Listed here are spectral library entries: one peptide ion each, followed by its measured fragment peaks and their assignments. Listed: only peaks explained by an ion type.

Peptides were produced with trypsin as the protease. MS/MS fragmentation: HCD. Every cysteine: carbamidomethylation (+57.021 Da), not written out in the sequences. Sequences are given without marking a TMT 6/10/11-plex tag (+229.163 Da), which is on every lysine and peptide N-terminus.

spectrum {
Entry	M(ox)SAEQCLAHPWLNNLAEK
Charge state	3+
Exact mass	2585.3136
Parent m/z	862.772
mass/charge  height       label
--------------------------------------
1313.731     17           y9
1209.579     5            b9-CH4SO
1136.518     9            b8
1072.521     33           b8-CH4SO
1065.483     7            b7
1030.601     14           y7
1001.484     23           b7-CH4SO
952.398      11           b6
917.517      15           y6
888.401      24           b6-CH4SO
803.475      10           y5
792.368      9            b5
728.372      13           b5-CH4SO
689.435      10           y4
664.312      9            b4
600.314      12           b4-CH4SO
576.351      24           y3
505.314      15           y2
376.273      28           y1
284.138      19           PW internal
256.143      15           PW-CO internal
235.117      7            HP internal
230.169      46           tag ion
159.090      6            imm(W)
133.042      9            imm(C(cam))
110.070      100          imm(H)
}
Posterior probability: 0.99

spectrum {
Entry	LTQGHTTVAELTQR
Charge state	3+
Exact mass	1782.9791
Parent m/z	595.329
mass/charge  height       label
--------------------------------------
1018.543     10           y9
917.497      16           y8
816.450      11           y7
717.383      18           y6
629.377      42           b4
572.354      18           b3
544.361      6            a3
517.305      9            y4
475.764      5            b7-H2O²⁺
444.299      9            b2
434.245      5            b6²⁺
425.240      10           b6-H2O²⁺
383.721      8            b5²⁺
343.252      11           b1
315.257      6            a1
230.169      71           tag ion
175.118      14           y1
110.070      100          imm(H)
}
Posterior probability: 0.99

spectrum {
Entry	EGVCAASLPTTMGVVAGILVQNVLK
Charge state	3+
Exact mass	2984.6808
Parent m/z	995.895
mass/charge  height       label
--------------------------------------
1213.781     5            y9 isotope
1212.777     5            y9
1042.672     6            y7
1017.515     37           b8
999.505      14           b8-H2O
989.518      5            a8
929.591      9            y6
904.432      19           b7
886.421      10           b7-H2O
830.522      10           y5
817.401      10           b6
813.497      4            y5-NH3
746.364      5            b5
702.465      8            y4
588.424      5            y3
489.356      17           y2
488.215      4            PTTMG internal
376.273      100          y1
230.169      52           tag ion
}
Posterior probability: 0.99

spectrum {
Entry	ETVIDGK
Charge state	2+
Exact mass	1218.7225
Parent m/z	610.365
mass/charge  height       label
--------------------------------------
861.518      15           y6
787.433      45           b5
760.470      13           y5
672.408      16           b4
661.403      21           y4
559.324      38           b3
548.320      26           y3
531.330      12           a3
460.257      43           b2
433.294      78           y2
432.263      9            a2
376.273      65           y1
359.210      33           b1
331.216      16           a1
230.169      100          tag ion
}
Posterior probability: 0.99